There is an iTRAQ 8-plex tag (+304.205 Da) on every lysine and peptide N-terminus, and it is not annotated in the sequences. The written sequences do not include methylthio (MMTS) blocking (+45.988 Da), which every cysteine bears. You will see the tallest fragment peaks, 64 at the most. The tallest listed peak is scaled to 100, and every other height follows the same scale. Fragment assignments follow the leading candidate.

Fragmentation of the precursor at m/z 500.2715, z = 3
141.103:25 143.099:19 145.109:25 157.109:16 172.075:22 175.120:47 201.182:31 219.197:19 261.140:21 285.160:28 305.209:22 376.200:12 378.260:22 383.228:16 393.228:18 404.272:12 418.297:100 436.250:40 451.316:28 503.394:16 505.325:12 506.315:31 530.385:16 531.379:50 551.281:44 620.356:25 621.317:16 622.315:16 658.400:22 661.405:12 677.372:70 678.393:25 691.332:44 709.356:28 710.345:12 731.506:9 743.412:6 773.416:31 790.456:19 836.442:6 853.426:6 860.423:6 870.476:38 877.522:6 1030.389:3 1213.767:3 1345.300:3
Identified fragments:
| m/z | ion |
|---|---|
| 175.120 | y1 |
| 393.228 | y3 |
| 506.315 | y4 |
| 620.356 | y5 |
| 677.372 | y6 |
| 790.456 | y7 |
| 436.250 | b1 |
| 551.281 | b2 |
| 622.315 | b3 |
| 709.356 | b4 |
| 157.109 | y1-H2O |
| 376.200 | y3-NH3 |
| 773.416 | y7-NH3 |
| 691.332 | b4-H2O |
| 285.160 | internal LGN |
Match: MDASLGNLFAR
Confidence: 99%
Molecular formula: C58[13C]7H107N18[15N]O19S | Theoretical neutral mass: 1497.7917 Da | Cleavages seen: 9 of 10 | Protein: Protein FAM3C (FAM3C, Q92520) | Species: Homo sapiens | Neutral mass: 1497.793 Da | Order not fixed by the main ion series: F9-A10

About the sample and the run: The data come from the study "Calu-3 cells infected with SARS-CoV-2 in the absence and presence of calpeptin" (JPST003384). Taxonomy: Homo sapiens. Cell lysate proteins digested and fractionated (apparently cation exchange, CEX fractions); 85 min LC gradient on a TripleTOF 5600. The sample: strain: Calu-3; material: cells. The digestion used trypsin. The experiment used TripleTOF 5600 as its mass spectrometer.